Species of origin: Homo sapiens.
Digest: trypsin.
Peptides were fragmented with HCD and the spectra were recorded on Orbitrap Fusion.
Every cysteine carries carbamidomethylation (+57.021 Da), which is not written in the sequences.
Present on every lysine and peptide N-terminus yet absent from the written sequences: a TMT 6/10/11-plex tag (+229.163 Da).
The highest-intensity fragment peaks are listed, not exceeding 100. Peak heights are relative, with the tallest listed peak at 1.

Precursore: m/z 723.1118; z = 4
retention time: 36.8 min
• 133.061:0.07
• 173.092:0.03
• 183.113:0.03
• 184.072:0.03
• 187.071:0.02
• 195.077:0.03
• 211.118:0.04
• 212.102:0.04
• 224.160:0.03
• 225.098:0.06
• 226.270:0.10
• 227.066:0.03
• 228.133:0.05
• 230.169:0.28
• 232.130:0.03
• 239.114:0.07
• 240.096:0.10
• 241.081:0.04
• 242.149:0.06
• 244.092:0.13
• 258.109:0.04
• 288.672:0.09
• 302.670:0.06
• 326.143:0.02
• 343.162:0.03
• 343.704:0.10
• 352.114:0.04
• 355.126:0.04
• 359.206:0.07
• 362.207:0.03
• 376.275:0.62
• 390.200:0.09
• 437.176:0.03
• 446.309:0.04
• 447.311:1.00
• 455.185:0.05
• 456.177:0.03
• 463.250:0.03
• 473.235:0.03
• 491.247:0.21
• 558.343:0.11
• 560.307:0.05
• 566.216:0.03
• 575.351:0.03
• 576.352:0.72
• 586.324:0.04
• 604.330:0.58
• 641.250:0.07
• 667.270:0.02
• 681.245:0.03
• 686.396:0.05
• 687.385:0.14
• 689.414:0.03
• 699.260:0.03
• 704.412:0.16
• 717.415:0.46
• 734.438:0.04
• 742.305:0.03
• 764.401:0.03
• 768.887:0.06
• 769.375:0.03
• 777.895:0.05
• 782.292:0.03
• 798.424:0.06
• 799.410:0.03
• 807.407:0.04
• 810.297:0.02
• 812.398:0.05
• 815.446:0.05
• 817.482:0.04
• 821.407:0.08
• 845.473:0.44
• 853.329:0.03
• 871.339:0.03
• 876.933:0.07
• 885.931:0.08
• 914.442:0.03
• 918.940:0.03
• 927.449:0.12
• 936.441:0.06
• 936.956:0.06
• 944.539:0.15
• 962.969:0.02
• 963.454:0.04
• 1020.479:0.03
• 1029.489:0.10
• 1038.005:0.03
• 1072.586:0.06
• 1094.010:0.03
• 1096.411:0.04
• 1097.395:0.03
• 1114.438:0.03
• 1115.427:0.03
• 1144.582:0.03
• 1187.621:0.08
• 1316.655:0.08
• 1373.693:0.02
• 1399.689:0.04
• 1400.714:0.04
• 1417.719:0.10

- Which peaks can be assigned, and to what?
  - y1 +K, 376.275
- y2 +A, 447.311
- y2++, 224.160
- y3 +E, 576.352
- y4 +Q, 704.412
- b1 +C, 390.200
- b2 +T, 491.247
- b3 +I, 604.330
- b4 +L, 717.415
- b5 +Q, 845.473
- b6 +V, 944.539
- b7 +Q, 1072.586
- b8 +D, 1187.621
- b9 +E, 1316.655
- b10 +T, 1417.719
- b11++ +H, 777.895
- b12++ +S, 821.407
- b13++ +E, 885.931
- b14++ +T, 936.441
- b16++ +AD, 1029.489
- y3-H2O, 558.343
- y4-H2O, 686.396
- y4-NH3, 687.385
- y4-H2O++, 343.704
- y5-NH3, 815.446
- b2-H2O, 473.235
- b3-H2O, 586.324
- b10-H2O, 1399.689
- b11-H2O++, 768.887
- b11-NH3++, 769.375
- b12-H2O++, 812.398
- b13-H2O++, 876.933
- b14-H2O++, 927.449
- b15-H2O++, 962.969
- b15-NH3++, 963.454
- b16-H2O++, 1020.479
- a1, 362.207
- a2, 463.250
- a5, 817.482
- internal-TA, 173.092
- internal-AD, 187.071
- internal-TH-CO, 211.118
- internal-HS, 225.098
- internal-QV, 228.133
- internal-TH, 239.114
- internal-QE-H2O, 240.096
- internal-LQ, 242.149
- internal-QD, 244.092
- internal-QE, 258.109
- internal-THS, 326.143
- internal-VQD, 343.162
- internal-ETHS, 455.185
- whole tag, 230.169

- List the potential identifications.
    CTILQVQDETHSETADQQEAK (high)

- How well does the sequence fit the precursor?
  That is an error of -1.6 ppm, since the calculated m/z is 723.1130.

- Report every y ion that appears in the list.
  y1, y2, y3 and y4.

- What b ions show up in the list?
  b1, b2, b3, b4, b5, b6, b7, b8, b9, b10, b11, b12, b13, b14 and b16.